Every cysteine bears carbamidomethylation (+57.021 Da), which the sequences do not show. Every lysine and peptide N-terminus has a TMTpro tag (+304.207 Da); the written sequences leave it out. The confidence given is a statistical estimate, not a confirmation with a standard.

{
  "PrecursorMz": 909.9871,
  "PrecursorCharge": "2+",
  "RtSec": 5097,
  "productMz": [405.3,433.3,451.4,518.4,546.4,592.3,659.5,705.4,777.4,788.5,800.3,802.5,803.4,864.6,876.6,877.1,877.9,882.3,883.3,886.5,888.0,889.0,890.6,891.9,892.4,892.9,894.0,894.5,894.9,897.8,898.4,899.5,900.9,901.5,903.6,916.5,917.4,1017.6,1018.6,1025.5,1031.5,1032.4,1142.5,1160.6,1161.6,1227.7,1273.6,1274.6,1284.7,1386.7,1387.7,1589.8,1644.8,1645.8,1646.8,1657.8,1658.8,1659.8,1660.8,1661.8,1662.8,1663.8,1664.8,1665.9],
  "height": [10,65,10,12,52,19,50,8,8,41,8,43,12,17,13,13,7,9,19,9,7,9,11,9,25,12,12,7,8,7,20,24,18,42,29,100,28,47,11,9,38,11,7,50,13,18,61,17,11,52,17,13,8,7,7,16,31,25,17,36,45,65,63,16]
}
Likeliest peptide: QIIEDNPLGSLCR
P(correct): 99%
Alternatives: n/a
Modifications: only the fixed ones
Theoretical neutral mass: 1817.9630 Da
Precursor mass error: -1.9 ppm
From protein: 1-phosphatidylinositol 4,5-bisphosphate phosphodiesterase gamma-2 (PLCG2, P16885)
Observed mass: 1817.960 Da
Peak identities:
405.3 → a(1)
433.3 → b(1)
518.4 → a(2)
546.4 → b(2)
592.3 → y(5)
659.5 → b(3)
705.4 → y(6)
788.5 → b(4)
802.5 → y(7)
803.4 → y(7) M+1
886.5 → b(5)-NH3
898.4 → y(8)-H2O
899.5 → y(8)-NH3
900.9 → p-H2O++
903.6 → b(5)
916.5 → y(8)
917.4 → y(8) M+1
1017.6 → b(6)
1018.6 → b(6) M+1
1031.5 → y(9)
1032.4 → y(9) M+1
1142.5 → y(10)-H2O
1160.6 → y(10)
1161.6 → y(10) M+1
1227.7 → b(8)
1273.6 → y(11)
1274.6 → y(11) M+1
1284.7 → b(9)
1386.7 → y(12)
1387.7 → y(12) M+1
1644.8 → b(12)
1645.8 → b(12) M+1

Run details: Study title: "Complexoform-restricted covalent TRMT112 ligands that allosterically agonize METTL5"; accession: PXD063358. organism=Homo sapiens. Chemical proteomic (activity-based protein profiling) study of bicyclopyrrolidine acrylamide stereoprobes to find proteins they engage stereoselectively in human cancer cells, leading to a TRMT112 ligand that acts only in the METTL5 complex. These runs are fractions of one TMT multiplex from protein-directed ABPP in Ramos cells pretreated with non-alkyne competitors or DMSO and then with stereomatched alkyne probes. The sample: strain: Ramos; material: cells; extract: streptavidin enrichment of probe-labelled proteins (protein-directed ABPP); method: TMT multiplex, MS3, Orbitrap; multiplexed conditions: DMSO or competitors FWG-1A, FWG-1B, FWG-2A, FWG-2B (50 µM, 3 h) followed by alkyne probes FWG-3A, FWG-3B, FWG-4A, FWG-4B (10 µM, 1 h); fraction: 07. Proteolytic enzyme: trypsin. Fragmentation by CID. Fragments were measured at unit resolution, so match them within 0.5 m/z.